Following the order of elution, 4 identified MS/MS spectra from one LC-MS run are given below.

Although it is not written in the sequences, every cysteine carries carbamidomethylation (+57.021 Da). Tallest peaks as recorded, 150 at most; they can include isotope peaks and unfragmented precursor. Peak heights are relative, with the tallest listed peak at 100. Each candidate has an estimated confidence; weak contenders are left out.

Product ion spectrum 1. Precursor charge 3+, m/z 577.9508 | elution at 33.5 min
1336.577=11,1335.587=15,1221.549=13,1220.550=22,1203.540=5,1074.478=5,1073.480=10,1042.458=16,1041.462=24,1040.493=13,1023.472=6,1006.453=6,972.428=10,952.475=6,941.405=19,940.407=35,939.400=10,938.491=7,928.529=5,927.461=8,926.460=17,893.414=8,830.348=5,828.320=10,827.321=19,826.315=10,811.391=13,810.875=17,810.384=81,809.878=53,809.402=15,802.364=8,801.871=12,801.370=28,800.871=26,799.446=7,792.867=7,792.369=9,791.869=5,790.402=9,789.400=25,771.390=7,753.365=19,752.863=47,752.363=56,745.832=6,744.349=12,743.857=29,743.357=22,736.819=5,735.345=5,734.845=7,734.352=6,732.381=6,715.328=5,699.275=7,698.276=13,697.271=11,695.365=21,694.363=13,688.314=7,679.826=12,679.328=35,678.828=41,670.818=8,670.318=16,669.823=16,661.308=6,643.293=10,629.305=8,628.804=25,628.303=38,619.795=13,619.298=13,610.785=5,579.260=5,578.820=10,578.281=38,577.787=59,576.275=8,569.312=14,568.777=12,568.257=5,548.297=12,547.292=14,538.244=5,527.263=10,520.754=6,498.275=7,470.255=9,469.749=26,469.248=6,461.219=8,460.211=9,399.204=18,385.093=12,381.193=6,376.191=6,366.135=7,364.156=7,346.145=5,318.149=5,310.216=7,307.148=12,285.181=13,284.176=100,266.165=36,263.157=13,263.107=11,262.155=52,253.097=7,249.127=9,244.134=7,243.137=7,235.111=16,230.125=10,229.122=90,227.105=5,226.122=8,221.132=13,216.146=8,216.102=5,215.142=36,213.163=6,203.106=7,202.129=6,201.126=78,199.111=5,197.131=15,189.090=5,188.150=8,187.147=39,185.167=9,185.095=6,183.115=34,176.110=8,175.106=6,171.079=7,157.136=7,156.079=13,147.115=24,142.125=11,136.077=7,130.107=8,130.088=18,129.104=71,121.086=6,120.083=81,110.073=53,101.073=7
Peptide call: IDFTSQNHGYAVDHK
Certainty: very strong
Precursor mass error: +16.9 ppm
Backbone bonds with an ion: 13 of 14
From protein: Carbamoyl phosphate synthase small chain (carA, A0A7Z8CX32)
Observed mass: 1730.831 Da
Assignments: 101.073 [imm Q], 110.073 [imm H], 120.083 [imm F], 121.086 [imm F M+1], 129.104 [y1-H2O+], 130.088 [y1-NH3+], 130.107 [y1-H2O+ M+1], 136.077 [imm Y], 147.115 [y1+], 171.079 [int TS-H2O], 189.090 [int TS], 201.126 [a2+], 202.129 [a2+ M+1], 216.102 [int SQ], 221.132 [int FT-CO], 229.122 [b2+], 230.125 [b2+ M+1], 235.111 [int YA], 249.127 [int FT], 253.097 [int DH], 263.107 [int DF], 266.165 [y2-H2O+], 284.176 [y2+], 285.181 [y2+ M+1], 346.145 [int DFT-H2O], 364.156 [int DFT], 376.191 [b3+], 381.193 [y3-H2O+], 399.204 [y3+], 498.275 [y4+], 520.754 [y9++], 569.312 [y5+], 576.275 [y10-NH3++], 619.298 [y11-H2O++], 619.795 [y11-NH3++], 628.303 [y11++], 628.804 [y11++ M+1], 629.305 [y11++ M+2], 669.823 [y12-H2O++], 670.318 [y12-NH3++], 670.818 [y12-NH3++ M+1], 678.828 [y12++], 679.328 [y12++ M+1], 679.826 [y12++ M+2], 732.381 [y6+], 743.357 [y13-H2O++], 743.857 [y13-NH3++], 752.363 [y13++], 752.863 [y13++ M+1], 753.365 [y13++ M+2], 771.390 [y7-H2O+], 789.400 [y7+], 790.402 [y7+ M+1], 800.871 [y14-H2O++], 801.370 [y14-NH3++], 801.871 [y14-NH3++ M+1], 809.878 [y14++], 810.384 [y14++ M+1], 926.460 [y8+], 927.461 [y8+ M+1], 1023.472 [y9-NH3+]

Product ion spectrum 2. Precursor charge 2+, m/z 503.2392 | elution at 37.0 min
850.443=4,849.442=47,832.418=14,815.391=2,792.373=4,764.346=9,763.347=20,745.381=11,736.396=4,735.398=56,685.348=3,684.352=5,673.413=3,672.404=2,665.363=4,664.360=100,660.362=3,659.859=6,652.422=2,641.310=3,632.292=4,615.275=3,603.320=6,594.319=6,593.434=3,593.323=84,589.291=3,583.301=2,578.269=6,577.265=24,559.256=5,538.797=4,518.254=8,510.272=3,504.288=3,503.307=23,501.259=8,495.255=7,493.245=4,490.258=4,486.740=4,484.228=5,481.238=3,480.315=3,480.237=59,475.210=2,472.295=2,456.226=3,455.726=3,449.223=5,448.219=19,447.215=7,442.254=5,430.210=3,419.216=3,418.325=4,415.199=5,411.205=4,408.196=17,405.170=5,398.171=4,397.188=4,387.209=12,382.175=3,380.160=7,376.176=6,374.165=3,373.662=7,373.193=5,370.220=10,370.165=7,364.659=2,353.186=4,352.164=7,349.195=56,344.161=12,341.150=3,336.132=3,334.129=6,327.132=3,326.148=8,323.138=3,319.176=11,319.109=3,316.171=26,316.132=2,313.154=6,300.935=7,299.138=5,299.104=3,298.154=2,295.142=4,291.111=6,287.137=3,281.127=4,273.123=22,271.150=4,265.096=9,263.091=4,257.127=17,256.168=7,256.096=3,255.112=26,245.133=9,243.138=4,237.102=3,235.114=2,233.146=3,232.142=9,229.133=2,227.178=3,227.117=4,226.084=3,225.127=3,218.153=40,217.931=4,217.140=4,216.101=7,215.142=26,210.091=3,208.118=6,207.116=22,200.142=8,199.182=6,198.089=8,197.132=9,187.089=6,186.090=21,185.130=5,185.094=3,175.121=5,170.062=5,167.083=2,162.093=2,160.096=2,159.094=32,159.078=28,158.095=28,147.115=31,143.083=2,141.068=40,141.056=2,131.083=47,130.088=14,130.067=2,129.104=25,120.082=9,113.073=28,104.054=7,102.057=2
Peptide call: ELWEESGR
Certainty: strong
Precursor mass error: +7.5 ppm
Backbone bonds with an ion: 6 of 7
Observed mass: 1004.464 Da
Assignments: 102.057 [a1+], 158.095 [y1-NH3+], 159.094 [imm W], 160.096 [imm W M+1], 175.121 [y1+], 215.142 [a2+], 216.101 [y4-NH3++], 225.127 [b2-H2O+], 232.142 [y2+], 233.146 [y2+ M+1], 243.138 [b2+], 319.176 [y3+], 373.662 [y6-NH3++], 374.165 [y6-NH3++ M+1], 382.175 [y6++], 411.205 [b3-H2O+], 430.210 [y4-H2O+], 448.219 [y4+], 449.223 [y4+ M+1], 559.256 [y5-H2O+], 577.265 [y5+], 578.269 [y5+ M+1], 763.347 [y6+], 764.346 [y6+ M+1]

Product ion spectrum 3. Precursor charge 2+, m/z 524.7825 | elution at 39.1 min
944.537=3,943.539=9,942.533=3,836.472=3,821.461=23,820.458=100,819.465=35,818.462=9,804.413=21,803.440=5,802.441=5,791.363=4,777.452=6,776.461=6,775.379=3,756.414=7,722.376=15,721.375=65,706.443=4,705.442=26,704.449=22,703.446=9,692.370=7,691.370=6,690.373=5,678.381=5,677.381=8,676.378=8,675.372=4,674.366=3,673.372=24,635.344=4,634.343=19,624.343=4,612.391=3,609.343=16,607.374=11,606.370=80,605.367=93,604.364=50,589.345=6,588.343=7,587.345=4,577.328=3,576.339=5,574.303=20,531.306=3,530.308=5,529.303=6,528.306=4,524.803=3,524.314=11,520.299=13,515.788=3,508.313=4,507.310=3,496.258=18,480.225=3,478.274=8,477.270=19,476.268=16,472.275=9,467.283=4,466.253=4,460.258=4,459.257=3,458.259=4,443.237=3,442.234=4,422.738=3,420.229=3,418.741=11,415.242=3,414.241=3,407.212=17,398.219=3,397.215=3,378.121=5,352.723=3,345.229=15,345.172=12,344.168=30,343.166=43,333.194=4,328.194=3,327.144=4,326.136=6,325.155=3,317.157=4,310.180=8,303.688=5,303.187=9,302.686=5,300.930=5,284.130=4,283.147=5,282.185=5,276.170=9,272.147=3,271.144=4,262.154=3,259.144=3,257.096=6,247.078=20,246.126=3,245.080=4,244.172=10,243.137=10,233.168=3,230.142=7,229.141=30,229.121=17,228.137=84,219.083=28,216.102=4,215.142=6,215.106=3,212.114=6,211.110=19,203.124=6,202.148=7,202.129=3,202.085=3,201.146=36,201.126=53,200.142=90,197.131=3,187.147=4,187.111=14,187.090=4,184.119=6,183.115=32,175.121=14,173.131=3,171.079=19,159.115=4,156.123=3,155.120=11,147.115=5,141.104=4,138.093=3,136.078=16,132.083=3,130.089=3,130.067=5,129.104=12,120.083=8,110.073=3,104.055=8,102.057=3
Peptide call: EVVSNLMTR
Certainty: very strong
Precursor mass error: +11.6 ppm
Backbone bonds with an ion: 8 of 8
From protein: Glycerol-3-phosphate dehydrogenase [NAD(P)+] (gpsA, A0A7Z8D0U1)
Observed mass: 1047.550 Da
Assignments: 102.057 [a1+], 104.055 [imm M], 175.121 [y1+], 201.126 [a2+], 202.129 [a2+ M+1], 211.110 [b2-H2O+], 212.114 [b2-H2O+ M+1], 229.121 [b2+], 259.144 [y2-NH3+], 276.170 [y2+], 310.180 [b3-H2O+], 328.194 [b3+], 397.215 [b4-H2O+], 407.212 [y3+], 460.258 [y8++], 520.299 [y4+], 624.343 [b6-H2O+], 634.343 [y5+], 635.344 [y5+ M+1], 721.375 [y6+], 722.376 [y6+ M+1], 802.441 [y7-H2O+]
Probable second peptide in the scan: NLDVPGFRK [z=2] - 147.115 [y1+], 228.137 [b2+], 343.166 [b3+], 442.234 [b4+], 507.310 [y4+], 604.364 [y5+], 818.462 [y7+]

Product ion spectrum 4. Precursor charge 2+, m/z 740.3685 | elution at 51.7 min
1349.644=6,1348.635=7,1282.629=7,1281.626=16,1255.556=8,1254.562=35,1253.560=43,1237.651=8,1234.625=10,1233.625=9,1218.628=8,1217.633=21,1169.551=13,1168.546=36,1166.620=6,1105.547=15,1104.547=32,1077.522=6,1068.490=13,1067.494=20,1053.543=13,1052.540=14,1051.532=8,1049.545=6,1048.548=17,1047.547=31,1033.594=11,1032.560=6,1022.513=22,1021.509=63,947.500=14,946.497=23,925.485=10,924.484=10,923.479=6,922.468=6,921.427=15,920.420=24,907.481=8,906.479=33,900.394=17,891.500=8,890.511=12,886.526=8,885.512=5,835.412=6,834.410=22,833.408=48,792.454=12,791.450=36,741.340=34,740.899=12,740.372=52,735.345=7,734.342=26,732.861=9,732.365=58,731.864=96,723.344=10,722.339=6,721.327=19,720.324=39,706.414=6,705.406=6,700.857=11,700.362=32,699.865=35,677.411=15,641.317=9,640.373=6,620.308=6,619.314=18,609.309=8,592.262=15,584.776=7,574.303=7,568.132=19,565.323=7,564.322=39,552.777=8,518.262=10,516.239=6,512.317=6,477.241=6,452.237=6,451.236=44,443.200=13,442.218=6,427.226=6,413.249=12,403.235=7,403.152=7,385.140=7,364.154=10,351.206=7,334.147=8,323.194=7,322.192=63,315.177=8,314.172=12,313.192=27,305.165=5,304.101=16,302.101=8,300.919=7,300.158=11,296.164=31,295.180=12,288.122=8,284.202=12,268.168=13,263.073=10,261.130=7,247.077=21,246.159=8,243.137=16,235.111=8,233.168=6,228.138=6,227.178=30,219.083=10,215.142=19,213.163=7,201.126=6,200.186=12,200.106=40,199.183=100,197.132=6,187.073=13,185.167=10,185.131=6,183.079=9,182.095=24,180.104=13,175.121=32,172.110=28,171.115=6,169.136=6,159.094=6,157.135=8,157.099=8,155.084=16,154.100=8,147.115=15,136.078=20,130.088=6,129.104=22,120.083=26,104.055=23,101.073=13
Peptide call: LIGEFWDTDQQK
Certainty: very strong
Precursor mass error: +12.4 ppm
Backbone bonds with an ion: 9 of 11
Observed mass: 1478.722 Da
Assignments: 101.073 [imm Q], 120.083 [imm F], 129.104 [y1-H2O+], 130.088 [y1-NH3+], 147.115 [y1+], 159.094 [imm W], 199.183 [a2+], 200.186 [a2+ M+1], 227.178 [b2+], 284.202 [b3+], 403.235 [y3+], 413.249 [b4+], 518.262 [y4+], 619.314 [y5+], 734.342 [y6+], 735.345 [y6+ M+1], 740.372 [precursor++], 920.420 [y7+], 921.427 [y7+ M+1], 1067.494 [y8+], 1068.490 [y8+ M+1], 1253.560 [y10+], 1254.562 [y10+ M+1], 1255.556 [y10+ M+2], 1348.635 [y11-H2O+], 1349.644 [y11-H2O+ M+1]

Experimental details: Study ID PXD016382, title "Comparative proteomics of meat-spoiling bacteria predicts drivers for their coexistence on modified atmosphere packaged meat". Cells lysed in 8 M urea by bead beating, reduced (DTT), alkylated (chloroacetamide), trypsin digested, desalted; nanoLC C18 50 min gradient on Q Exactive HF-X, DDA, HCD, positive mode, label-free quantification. Protein cleavage by trypsin. Tandem mass spectra were obtained on Q Exactive HF-X by means of HCD fragmentation.